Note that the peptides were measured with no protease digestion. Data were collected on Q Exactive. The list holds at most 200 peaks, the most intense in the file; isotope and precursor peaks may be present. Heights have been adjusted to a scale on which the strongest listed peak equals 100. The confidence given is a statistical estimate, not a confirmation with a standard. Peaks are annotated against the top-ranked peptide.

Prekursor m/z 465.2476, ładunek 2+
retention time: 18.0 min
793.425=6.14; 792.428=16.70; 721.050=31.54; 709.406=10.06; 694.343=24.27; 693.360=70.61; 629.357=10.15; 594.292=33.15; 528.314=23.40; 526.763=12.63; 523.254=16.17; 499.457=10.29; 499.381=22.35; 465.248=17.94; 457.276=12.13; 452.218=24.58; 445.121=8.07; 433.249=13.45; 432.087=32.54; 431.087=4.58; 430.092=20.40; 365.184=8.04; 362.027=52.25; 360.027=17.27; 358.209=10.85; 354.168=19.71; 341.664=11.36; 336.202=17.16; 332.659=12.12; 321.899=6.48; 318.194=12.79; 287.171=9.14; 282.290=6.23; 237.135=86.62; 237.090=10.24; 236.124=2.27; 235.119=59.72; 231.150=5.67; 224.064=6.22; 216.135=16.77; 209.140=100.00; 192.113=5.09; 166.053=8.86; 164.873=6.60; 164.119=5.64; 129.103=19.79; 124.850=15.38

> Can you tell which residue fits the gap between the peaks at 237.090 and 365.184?
The match is lysine (K): gap 128.094, residue mass 128.095.

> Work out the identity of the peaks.
166.053 is y1, 237.090 is y2, 365.184 is y3, 452.218 is y4, 523.254 is y5, 594.292 is y6, 693.360 is y7, 792.428 is y8, 237.135 is b2, 336.202 is b3, 318.194 is b3-H2O, 209.140 is a2, 433.249 is prec-CH4SO²⁺, 465.248 is prec²⁺, 216.135 is internal-SK, 287.171 is internal-ASK, 358.209 is internal-AASK, 793.425 is y8 iso1

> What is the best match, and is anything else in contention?
HVVAASKAM(+15.99)
Estimated confidence: 0.99

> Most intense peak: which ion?
The peak at m/z 209.140 is assigned to a2, which represents the first 2 residues (HV), charge 1+, minus CO.

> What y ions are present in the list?
y1, y2, y3, y4, y5, y6, y7 and y8.

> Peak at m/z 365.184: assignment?
Identity of m/z 365.184: y3 - the last 3 residues (KAM), charge 1+.